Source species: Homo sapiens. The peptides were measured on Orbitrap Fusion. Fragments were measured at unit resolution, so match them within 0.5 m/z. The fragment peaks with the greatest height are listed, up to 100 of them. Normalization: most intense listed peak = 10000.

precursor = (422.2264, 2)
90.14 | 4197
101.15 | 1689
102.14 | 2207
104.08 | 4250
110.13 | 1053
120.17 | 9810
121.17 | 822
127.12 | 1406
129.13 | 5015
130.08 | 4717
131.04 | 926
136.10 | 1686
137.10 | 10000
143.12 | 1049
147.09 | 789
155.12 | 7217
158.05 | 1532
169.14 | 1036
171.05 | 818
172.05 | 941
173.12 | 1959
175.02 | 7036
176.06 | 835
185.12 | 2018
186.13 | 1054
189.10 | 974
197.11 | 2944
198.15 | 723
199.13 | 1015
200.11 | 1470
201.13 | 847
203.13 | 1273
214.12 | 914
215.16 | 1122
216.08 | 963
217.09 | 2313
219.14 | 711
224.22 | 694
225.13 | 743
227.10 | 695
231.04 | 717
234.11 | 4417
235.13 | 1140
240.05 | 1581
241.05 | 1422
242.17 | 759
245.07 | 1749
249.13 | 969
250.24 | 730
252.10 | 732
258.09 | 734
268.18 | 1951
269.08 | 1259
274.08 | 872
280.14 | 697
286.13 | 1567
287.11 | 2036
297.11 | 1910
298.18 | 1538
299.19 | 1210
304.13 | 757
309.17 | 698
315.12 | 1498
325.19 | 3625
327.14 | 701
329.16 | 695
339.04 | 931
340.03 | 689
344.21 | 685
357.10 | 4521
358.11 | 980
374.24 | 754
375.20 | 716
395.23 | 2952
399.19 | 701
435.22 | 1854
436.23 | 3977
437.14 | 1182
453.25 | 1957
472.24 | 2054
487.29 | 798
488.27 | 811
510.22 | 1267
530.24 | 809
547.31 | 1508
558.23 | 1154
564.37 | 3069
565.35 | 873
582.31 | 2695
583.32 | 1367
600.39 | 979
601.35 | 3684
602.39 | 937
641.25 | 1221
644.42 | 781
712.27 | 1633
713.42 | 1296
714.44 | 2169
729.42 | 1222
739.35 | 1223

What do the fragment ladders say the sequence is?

With m/z 422.2264 and charge 2+, the precursor has a neutral mass of 842.438 Da.

y series, C-terminal residue first, counted from water plus a proton (19.018):
y ion 155.12: +136.10 = an unread stretch
y ion 268.18: +113.06 = L/I
y ion 325.19: +57.01 = G
y ion 453.25: +128.06 = K/Q
y ion 582.31: +129.06 = E
y ion 729.42: +147.11 = F
Subtracting the last y ion from MH+: 114.03 = N

Combined: NFE(K/Q)GL[gap 136.10]. These steps give only the mass of each gap. I and L are not distinguished.

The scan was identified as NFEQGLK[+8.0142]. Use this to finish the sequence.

136.10: K[+8.0142], 136.109 by calculation
Total: 842.438 Da calculated, 842.438 Da from the precursor.

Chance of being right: 0.99
Peak identities: 120.17 F immonium; 137.10 y1-18; 155.12 y1; 227.10 y4^2; 234.11 a2; 245.07 b2-17; 268.18 y2; 325.19 y3; 374.24 b3-17; 453.25 y4; 558.23 b5-18; 582.31 y5; 583.32 y5 iso1; 729.42 y6